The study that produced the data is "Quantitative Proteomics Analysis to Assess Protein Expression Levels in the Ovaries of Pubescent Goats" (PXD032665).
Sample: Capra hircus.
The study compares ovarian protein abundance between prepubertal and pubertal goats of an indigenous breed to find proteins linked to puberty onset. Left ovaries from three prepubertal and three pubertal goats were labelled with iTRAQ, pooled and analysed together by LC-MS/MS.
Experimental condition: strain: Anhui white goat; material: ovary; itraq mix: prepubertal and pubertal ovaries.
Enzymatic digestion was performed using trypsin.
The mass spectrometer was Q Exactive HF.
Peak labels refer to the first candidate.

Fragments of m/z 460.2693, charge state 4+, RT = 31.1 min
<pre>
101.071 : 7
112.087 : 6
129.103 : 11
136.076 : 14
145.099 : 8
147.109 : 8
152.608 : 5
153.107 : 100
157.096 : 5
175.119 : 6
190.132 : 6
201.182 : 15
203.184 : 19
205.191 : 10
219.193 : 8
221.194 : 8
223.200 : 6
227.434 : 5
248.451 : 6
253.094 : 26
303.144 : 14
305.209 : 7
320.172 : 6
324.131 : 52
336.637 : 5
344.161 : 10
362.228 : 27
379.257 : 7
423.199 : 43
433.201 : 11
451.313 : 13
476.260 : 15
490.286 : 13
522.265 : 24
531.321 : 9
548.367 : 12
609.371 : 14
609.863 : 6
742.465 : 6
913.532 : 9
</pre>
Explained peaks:
ion	m/z
y1 +K[iTRAQ8plex]	451.313
y2 +P	548.367
y4 +PP	742.465
y6(2+) +YR	531.321
y8(2+) +GV	609.371
b2 +DH	253.094
b3 +A	324.131
b4 +V	423.199
b5 +V	522.265
internal-GVYR	476.260
immonium R-NH3	112.087
immonium Y	136.076
intact tag	305.209
Proposed sequence: DHAVVVGVYRPPPK[iTRAQ8plex]
Reliability: firm
Molecular formula: C78[13C]7H136N23[15N]O21 | Theoretical neutral mass: 1837.0517 Da | Mass error: -2.0 ppm | Matched intensity: 41% | Backbone bonds with an ion: 9 of 13 | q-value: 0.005 | Taxon: Capra hircus | Precursor neutral mass: 1837.048 Da